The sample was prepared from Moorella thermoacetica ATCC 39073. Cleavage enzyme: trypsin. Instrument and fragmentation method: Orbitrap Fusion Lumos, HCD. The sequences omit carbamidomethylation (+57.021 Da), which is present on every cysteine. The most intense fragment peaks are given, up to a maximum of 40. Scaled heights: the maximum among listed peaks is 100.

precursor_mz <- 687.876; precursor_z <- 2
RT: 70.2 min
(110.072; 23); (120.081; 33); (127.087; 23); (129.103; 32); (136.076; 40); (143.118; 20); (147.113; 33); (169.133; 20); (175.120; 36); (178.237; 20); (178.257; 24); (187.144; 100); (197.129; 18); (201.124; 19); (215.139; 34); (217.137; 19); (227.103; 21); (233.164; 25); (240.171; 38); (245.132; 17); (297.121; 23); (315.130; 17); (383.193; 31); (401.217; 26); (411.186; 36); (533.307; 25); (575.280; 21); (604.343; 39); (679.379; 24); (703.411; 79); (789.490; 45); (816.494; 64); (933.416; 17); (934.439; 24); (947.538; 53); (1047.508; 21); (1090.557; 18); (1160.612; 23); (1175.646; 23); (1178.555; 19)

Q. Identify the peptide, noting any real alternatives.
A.
1. QADLMIVAGTVTR	confident, 99%

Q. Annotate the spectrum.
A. 175.120 [y1] | 297.121 [b3-18] | 315.130 [b3] | 411.186 [b4-17] | 533.307 [y5] | 604.343 [y6] | 703.411 [y7] | 816.494 [y8] | 947.538 [y9] | 1175.646 [y11]

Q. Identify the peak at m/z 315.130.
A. m/z 315.130 is assigned as b3, that is, the first 3 residues (QAD), charge 1+.

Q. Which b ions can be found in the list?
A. b3.

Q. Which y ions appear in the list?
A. y1, y5, y6, y7, y8, y9 and y11.